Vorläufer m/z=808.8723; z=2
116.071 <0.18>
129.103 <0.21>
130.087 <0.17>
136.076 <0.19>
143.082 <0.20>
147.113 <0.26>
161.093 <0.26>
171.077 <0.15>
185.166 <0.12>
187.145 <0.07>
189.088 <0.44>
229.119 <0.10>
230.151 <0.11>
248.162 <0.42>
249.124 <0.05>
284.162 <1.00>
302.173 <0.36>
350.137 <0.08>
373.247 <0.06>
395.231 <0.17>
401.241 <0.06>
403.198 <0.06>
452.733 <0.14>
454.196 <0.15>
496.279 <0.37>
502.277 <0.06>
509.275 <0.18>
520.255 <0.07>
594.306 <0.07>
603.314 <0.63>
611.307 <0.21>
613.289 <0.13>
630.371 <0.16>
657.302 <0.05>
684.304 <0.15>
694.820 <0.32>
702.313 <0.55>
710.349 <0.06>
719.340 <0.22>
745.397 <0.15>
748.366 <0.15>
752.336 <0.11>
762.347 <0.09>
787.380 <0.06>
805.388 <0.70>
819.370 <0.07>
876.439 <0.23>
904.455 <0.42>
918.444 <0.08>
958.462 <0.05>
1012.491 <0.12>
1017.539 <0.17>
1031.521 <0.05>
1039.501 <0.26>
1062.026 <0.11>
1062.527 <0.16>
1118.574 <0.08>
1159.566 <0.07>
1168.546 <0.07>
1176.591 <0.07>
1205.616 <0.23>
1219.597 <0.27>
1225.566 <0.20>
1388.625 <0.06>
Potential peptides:
* IDYGEYMDKNNVR (confidence 99%)
Modifications: none; Chemical formula: C69H105N19O24S; Calculated mass: 1615.7301 Da; Bond coverage: 9 of 12; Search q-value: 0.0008; Protein: Single-stranded DNA-binding protein, mitochondrial (SSBP1, Q04837); Organism: Homo sapiens
Peak labels: [(502.277, "y4"), (630.371, "y5"), (745.397, "y6"), (876.439, "y7"), (1039.501, "y8"), (520.255, "y8(2+)"), (1168.546, "y9"), (1225.566, "y10"), (613.289, "y10(2+)"), (1388.625, "y11"), (694.820, "y11(2+)"), (752.336, "y12(2+)"), (229.119, "b2"), (136.076, "imm(Y)")]

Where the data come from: The analysed material came from Homo sapiens. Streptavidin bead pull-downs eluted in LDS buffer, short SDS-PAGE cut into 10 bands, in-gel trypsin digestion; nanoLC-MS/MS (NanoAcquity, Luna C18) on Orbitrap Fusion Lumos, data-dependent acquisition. Sample conditions: strain: HepG2; material: cell lysate; extract: biotinylated RNA probe streptavidin pull-down; fraction: gel band 10. The sample was digested using trypsin. Acquired on Orbitrap Fusion Lumos.